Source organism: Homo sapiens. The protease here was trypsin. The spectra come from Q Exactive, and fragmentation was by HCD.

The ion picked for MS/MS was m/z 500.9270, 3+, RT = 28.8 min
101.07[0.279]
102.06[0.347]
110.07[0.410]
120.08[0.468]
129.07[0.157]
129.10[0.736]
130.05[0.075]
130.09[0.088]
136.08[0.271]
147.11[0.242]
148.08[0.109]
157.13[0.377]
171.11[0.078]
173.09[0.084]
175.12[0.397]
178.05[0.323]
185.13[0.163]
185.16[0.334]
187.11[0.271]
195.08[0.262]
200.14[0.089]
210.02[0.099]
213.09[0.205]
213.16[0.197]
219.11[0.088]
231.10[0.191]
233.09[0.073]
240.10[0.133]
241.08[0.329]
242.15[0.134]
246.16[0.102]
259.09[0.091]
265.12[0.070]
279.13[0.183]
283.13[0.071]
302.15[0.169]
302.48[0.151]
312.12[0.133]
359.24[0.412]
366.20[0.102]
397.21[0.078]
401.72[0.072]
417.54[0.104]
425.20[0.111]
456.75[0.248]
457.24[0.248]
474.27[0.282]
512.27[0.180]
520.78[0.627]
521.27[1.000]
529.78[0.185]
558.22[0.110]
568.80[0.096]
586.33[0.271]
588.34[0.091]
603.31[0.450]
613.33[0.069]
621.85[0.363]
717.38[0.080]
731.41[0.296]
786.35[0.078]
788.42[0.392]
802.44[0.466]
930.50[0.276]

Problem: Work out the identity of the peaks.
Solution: y9-NH3++ = 521.27 | y9-H2O++ = 520.78 | y7+ = 802.44 | y5+ = 603.31 | y3+ = 359.24 | y1+ = 175.12 | internal AL-CO = 157.13 | y11++ = 621.85 | a1+ = 102.06 | b2-H2O+ = 241.08 | y6+ = 731.41 | y4+ = 474.27 | Imm-Q = 101.07 | y8+ = 930.50 | y10++ = 586.33 | y4-NH3+ = 457.24 | y8-H2O++ = 456.75 | a2+ = 231.10 | y9++ = 529.78 | internal AL = 185.13 | internal LQ = 242.15 | b3-H2O+ = 312.12 | b4-H2O+ = 425.20 | y2+ = 246.16 | y6++ = 366.20 | b2+ = 259.09 | internal AK = 200.14 | y7++ = 401.72 | y11-NH3++ = 613.33

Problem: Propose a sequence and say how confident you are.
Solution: EEALQQAKEDLAR - 0.99

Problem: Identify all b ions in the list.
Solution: b2.

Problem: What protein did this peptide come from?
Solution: Keratin, type II cytoskeletal 2 epidermal (KRT2, P35908), residues 446 to 458.

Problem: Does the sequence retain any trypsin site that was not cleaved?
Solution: Missed after K8; count 1.

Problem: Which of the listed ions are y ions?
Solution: y1, y2, y3, y4, y5, y6, y7, y8, y9, y10 and y11.